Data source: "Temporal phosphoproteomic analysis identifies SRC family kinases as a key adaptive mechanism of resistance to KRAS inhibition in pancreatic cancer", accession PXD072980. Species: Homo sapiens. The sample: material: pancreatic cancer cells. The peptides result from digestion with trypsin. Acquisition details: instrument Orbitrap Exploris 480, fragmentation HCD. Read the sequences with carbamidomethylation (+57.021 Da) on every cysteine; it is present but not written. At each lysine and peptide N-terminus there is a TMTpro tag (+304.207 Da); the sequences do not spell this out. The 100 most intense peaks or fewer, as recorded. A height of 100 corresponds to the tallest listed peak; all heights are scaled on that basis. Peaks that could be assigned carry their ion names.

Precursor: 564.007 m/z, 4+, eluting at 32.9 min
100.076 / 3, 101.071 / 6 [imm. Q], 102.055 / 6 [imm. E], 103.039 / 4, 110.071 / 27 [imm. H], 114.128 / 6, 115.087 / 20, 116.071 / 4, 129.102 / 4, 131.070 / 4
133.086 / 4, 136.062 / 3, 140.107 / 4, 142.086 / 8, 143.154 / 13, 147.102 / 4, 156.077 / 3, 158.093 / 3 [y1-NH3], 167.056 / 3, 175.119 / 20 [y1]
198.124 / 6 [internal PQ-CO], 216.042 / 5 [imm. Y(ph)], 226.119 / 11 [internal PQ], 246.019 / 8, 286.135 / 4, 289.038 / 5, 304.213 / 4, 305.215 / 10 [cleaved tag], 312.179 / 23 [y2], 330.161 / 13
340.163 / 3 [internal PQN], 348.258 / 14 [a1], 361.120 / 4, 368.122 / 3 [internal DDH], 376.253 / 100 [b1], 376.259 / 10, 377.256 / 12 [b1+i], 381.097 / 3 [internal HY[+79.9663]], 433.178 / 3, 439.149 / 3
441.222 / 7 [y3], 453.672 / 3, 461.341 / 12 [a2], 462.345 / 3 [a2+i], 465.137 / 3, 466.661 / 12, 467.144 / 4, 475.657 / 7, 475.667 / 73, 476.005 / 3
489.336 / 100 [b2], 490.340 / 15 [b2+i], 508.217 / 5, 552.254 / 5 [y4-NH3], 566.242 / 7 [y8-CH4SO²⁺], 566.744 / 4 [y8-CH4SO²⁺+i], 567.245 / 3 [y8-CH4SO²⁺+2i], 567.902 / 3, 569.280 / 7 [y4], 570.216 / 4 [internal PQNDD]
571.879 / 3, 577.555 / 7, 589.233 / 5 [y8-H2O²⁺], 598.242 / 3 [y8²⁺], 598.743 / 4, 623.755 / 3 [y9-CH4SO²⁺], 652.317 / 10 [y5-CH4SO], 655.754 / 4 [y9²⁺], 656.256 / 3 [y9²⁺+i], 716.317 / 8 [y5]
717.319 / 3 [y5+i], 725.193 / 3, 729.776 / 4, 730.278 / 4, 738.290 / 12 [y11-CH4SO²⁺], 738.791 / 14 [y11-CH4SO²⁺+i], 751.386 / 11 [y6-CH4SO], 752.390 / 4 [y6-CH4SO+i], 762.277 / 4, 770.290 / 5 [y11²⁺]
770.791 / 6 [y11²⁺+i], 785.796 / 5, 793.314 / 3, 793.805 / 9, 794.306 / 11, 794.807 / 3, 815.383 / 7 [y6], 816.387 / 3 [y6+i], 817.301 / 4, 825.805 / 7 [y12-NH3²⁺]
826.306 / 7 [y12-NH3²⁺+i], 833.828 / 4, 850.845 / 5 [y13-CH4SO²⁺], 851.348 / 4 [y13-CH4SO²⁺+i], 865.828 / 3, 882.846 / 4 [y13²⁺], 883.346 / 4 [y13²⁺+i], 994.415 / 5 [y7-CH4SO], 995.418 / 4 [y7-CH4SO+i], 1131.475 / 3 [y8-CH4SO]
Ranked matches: {"ALPQNDDHY[+79.9663]VM[+15.9949]QEHR": "99%"}
PTMs: phosphorylation on Y9 and oxidation on M11
Formula: C86[13C]7H143N26[15N]2O33PS
Cleavages seen: 11 of 14
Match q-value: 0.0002
Order taken from the database: P3-Q4, N5-D6, H8-Y9